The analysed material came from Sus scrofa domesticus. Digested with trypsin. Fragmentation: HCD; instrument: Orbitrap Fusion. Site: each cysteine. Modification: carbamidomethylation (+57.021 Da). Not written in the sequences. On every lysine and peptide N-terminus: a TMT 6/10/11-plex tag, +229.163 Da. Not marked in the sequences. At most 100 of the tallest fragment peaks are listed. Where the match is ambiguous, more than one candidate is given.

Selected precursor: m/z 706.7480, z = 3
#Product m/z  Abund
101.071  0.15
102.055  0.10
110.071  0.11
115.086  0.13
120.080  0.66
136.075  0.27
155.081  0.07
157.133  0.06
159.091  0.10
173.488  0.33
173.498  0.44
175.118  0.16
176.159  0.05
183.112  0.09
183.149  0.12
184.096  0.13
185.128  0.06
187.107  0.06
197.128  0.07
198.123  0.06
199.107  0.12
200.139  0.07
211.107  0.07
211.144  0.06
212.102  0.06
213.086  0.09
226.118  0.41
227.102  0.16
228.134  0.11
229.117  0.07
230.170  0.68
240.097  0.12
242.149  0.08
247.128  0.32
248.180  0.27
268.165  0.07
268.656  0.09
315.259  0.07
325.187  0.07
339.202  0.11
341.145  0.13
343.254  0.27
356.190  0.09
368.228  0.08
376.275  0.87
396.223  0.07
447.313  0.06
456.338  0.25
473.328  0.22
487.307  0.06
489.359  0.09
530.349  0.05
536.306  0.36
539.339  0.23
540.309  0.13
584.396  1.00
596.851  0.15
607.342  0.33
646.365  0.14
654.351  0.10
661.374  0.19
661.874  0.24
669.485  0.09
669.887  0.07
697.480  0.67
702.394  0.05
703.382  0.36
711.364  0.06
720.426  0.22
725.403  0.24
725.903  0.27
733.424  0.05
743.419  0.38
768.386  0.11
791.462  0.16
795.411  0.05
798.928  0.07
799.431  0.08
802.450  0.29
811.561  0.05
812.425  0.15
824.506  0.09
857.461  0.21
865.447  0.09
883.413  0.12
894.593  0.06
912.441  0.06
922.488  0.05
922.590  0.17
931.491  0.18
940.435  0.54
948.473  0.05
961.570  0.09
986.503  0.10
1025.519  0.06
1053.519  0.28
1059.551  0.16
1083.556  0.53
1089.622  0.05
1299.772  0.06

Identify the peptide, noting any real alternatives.
LIQIPQLPENPPNFLR
ID confidence: high

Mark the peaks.
175.118 (y1 +R), 646.365 (y5), 743.419 (y6 +P), 857.461 (y7 +N), 986.503 (y8 +E), 1083.556 (y9 +P), 343.254 (b1 +L), 456.338 (b2 +I), 584.396 (b3 +Q), 697.480 (b4 +I), 922.590 (b6 +PQ), 315.259 (a1), 669.485 (a4), 894.593 (a6), 339.202 (QIP internal), 341.145 (PEN internal), 101.071 (immonium Q), 102.055 (immonium E), 120.080 (immonium F), 230.170 (intact tag)

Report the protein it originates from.
Huntingtin-interacting protein 1 (HIP1, A0A0B8RZH9), residues 258 to 273.

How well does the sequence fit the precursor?
Calculated m/z: 706.7473; error: +1.0 ppm.